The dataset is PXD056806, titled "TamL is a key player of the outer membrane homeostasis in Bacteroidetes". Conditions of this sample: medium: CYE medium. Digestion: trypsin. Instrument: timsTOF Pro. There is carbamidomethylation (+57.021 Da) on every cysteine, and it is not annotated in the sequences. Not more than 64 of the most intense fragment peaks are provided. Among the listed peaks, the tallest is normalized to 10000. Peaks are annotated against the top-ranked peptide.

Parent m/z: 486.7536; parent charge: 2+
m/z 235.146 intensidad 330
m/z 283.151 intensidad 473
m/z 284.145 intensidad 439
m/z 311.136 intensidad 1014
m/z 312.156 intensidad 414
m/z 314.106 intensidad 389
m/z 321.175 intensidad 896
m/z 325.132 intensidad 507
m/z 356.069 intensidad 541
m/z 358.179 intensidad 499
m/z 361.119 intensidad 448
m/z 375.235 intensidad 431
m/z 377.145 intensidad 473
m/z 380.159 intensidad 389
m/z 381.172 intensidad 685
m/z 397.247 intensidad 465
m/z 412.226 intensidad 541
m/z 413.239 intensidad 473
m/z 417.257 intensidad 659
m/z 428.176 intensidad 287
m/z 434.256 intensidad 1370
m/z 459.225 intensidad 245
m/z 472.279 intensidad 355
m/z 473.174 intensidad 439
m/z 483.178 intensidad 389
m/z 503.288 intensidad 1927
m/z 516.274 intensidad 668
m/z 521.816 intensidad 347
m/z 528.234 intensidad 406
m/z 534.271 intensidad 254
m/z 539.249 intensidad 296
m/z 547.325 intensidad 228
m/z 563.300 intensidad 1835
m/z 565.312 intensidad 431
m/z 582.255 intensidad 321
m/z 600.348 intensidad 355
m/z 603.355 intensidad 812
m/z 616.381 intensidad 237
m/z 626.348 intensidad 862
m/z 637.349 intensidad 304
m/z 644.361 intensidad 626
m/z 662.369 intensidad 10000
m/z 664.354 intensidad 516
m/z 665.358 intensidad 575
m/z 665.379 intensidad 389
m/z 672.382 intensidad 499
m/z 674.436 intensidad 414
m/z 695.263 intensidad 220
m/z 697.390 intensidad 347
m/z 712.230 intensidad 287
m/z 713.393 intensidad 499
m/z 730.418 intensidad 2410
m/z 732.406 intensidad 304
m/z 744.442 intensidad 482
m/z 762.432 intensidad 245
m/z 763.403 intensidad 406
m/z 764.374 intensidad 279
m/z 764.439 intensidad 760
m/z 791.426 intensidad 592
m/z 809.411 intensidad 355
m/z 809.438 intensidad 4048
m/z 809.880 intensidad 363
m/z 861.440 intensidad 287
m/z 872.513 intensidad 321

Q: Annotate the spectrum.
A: b_2 = 311.136, y_3 = 321.175, y_4 = 434.256, b_4 = 539.249, y_5 = 563.300, y_6-H2O = 644.361, y_6 = 662.369, y_7-H2O = 791.426, y_7 = 809.438

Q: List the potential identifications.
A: YFVELSSK (prob. 0.99)

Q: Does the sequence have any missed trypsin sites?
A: No, none.

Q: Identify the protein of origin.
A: Peptidase subfamily M20A peptidase dimerisation domain protein (Fjoh_1360, A5FK78), residues 456 to 463.